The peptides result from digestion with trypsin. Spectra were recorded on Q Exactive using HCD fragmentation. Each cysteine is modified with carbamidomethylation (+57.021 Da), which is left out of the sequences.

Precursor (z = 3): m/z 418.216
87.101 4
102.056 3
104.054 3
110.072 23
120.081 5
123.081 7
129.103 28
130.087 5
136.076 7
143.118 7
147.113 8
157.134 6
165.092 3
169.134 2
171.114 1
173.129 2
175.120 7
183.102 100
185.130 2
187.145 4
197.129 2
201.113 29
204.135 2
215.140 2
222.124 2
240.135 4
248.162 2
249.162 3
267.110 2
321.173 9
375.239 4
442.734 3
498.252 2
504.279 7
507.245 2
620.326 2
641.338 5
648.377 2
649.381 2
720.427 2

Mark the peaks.
y1 (175.12); y3 (375.24); y4 (504.28); y5 (641.34); y5 2+ (321.17); y8 2+ (442.73); b2 (240.14); y9-H2O 2+ (498.25); b2-H2O (222.12); imm(E) (102.06); imm(H) (110.07)

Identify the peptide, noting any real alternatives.
[-17.0265]-QKESGVHESLR
Conf.: confident, 99%

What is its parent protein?
Small ribosomal subunit protein uS19 (rpsS, Q1Q153, Kuenenia stuttgartiensis), residues 23 to 33.

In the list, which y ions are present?
y1, y3, y4, y5 and y8.